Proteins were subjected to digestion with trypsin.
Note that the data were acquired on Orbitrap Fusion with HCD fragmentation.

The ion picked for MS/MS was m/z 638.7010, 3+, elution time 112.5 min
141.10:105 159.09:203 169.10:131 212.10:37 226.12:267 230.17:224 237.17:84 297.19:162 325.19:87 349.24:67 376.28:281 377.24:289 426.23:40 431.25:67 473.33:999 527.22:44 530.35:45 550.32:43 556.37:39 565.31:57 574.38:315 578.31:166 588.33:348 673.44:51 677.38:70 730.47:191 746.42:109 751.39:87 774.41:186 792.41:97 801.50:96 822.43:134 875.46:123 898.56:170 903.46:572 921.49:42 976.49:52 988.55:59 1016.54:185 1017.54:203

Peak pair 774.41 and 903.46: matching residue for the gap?
Gap: 129.05 | Match: glutamate (E) | Residue mass: 129.04

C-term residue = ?
Residue: lysine (K).

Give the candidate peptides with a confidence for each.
{"(tmt)-FPNWELPAGVTPK(tmt)": "99%"}

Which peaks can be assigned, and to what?
376.28 y1; 473.33 y2; 237.17 y2²⁺; 574.38 y3; 673.44 y4; 730.47 y5; 801.50 y6; 898.56 y7; 377.24 b1; 588.33 b3; 774.41 b4; 903.46 b5; 1016.54 b6; 556.37 y3-H2O; 349.24 a1; 746.42 a4; 875.46 a5; 988.55 a6; 141.10 internal PA-CO; 169.10 internal PA; 212.10 internal PN; 226.12 internal PAG; 325.19 internal PAGV; 426.23 internal PAGVT; 527.22 internal PNWE; 159.09 W immonium; 230.17 intact tag; 1017.54 b6 iso1

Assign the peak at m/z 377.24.
That peak, m/z 377.24, is b1: the first residue (F), charge 1+.

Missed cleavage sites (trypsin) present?
Count: 0.

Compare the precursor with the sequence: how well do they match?
Calc. m/z 638.7012, error -0.3 ppm.